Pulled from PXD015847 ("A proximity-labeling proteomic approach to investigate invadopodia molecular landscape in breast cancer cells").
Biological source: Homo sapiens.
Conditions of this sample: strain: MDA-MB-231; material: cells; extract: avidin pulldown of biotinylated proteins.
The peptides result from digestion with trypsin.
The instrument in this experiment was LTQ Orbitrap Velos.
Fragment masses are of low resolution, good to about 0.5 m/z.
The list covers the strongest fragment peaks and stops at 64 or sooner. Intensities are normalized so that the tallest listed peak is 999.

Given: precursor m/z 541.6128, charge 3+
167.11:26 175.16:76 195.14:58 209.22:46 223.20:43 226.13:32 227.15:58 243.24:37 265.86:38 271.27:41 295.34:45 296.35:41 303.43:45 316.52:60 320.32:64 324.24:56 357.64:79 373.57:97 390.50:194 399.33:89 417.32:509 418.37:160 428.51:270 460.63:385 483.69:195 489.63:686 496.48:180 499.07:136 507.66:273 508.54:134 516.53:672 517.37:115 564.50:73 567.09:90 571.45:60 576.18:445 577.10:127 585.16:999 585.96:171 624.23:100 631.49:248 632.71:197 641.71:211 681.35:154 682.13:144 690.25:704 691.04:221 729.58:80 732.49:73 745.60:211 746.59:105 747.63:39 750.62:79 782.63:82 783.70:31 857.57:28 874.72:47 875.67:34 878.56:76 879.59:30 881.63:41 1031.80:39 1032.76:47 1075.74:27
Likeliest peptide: [+27.9949]-ESPLHGTQNTINKR
P(correct): 0.55
Next best: ES[+27.9949]PLHGTQNTINKR 0.35
Same sequence; the site is what is uncertain.
From protein: Avidin (AVD, P02701) | Neutral mass: 1621.817 Da
Peak assignments, assuming the first:
* 585.16 = y10++
* 690.25 = y12++
* 489.63 = y13+++
* 516.53 = y9++
* 417.32 = y3+
* 460.63 = y12+++
* 631.49 = y5+
* 745.60 = y6+
* 641.71 = y11++
* 390.50 = y10+++
* 418.37 = y3+ isotope
* 746.59 = y6+ isotope
* 373.57 = y6++
* 399.33 = y3-H2O+
* 175.16 = y1+
* 878.56 = b8+
* 732.49 = b7-H2O+
* 227.15 = b2-H2O+
* 324.24 = b3-H2O+
* 209.22 = y3++
* 303.43 = y2+
* 1031.80 = y9+
* 265.86 = y4++
* 879.59 = b8+ isotope